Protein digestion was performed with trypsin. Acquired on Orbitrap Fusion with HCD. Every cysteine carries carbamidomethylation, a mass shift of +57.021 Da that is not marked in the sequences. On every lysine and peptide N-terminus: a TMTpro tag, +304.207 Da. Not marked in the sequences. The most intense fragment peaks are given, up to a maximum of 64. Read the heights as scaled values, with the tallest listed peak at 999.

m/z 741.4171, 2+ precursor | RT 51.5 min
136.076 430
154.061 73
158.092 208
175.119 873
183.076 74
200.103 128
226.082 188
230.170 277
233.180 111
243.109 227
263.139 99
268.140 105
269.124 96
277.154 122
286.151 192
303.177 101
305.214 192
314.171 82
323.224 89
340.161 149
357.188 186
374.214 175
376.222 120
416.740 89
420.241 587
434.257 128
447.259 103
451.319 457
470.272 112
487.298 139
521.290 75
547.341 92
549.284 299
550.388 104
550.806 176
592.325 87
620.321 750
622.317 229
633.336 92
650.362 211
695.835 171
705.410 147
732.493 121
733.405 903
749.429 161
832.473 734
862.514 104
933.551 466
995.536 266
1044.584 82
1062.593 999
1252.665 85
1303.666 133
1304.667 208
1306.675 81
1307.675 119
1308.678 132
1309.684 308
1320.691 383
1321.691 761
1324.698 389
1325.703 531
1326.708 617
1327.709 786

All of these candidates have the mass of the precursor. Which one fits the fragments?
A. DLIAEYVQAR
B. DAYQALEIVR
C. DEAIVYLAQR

C fits best.

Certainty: 99%
Assignments: 1062.593 is y9 | 733.405 is b4 | 175.119 is y1 | 620.321 is b3 | 832.473 is b5 | 420.241 is b1 | 933.551 is y8 | 136.076 is imm(Y) | 549.284 is b2 | 995.536 is b6 | 650.362 is y5 | 158.092 is y1-NH3 | 286.151 is y2-NH3 | 305.214 is cleaved tag | 357.188 is y3-NH3 | 374.214 is y3 | 749.429 is y6 | 705.410 is a4 | 487.298 is y4 | 200.103 is int. AQ | 277.154 is int. YL | 376.222 is int. IVY | 470.272 is y4-NH3 | 862.514 is y7 | 447.259 is int. AIVY | 303.177 is y2 | 263.139 is int. VY | 633.336 is y5-NH3 | 592.325 is a3 | 314.171 is int. EAI | 1044.584 is y9-H2O | 521.290 is a2